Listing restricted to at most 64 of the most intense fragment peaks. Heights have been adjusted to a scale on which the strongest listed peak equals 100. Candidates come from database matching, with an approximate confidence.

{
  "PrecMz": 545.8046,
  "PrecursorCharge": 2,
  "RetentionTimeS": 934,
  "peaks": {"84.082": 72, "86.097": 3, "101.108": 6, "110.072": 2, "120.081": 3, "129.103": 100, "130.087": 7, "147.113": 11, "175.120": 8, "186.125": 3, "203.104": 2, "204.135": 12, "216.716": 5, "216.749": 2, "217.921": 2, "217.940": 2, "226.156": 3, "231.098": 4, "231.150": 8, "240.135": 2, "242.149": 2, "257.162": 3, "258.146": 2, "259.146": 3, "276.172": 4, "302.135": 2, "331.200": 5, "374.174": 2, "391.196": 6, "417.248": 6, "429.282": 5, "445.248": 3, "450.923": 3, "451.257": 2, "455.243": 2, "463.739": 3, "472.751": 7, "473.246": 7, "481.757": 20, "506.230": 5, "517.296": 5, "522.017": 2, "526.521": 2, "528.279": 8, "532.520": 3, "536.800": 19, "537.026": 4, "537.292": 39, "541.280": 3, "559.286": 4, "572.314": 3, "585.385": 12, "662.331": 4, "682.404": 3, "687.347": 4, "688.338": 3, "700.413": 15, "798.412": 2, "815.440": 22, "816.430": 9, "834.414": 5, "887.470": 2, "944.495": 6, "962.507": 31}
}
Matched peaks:
147.113: y1 +K
204.135: y2 +G
429.282: y4 +PK
585.385: y5 +R
700.413: y6 +D
815.440: y7 +D
962.507: y8 +F
481.757: y8^2
276.172: b2 +KF
391.196: b3 +D
506.230: b4 +D
662.331: b5 +R
887.470: b7 +PK
944.495: b8 +G
472.751: b8^2
129.103: y1-H2O
130.087: y1-NH3
186.125: y2-H2O
682.404: y6-H2O
798.412: y7-NH3
473.246: y8-NH3^2
259.146: b2-NH3
374.174: b3-NH3
101.108: a1
536.800: prec-H2O^2
537.292: prec-NH3^2
226.156: int PK
84.082: imm(K-NH3)
120.081: imm(F)
Interpretation: KFDDRPKGK (99%)
Mods: none | Molecular formula: C48H79N15O14 | Theoretical neutral mass: 1089.5931 Da | Mass error: +1.4 ppm | Explained intensity: 77% | Bond coverage: 7 of 8 | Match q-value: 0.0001 | From protein: FMR1-interacting protein NUFIP2 (Nufip2, Q5F2E7) | Residues: 314-322 | Taxon: Mus musculus | Order not shown by the fragments: P6-K7

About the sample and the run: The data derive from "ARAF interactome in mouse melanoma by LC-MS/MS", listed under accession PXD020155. organism=Mus musculus. Cleavage enzyme: trypsin. The instrument in this experiment was Q Exactive HF-X; ions were fragmented by HCD.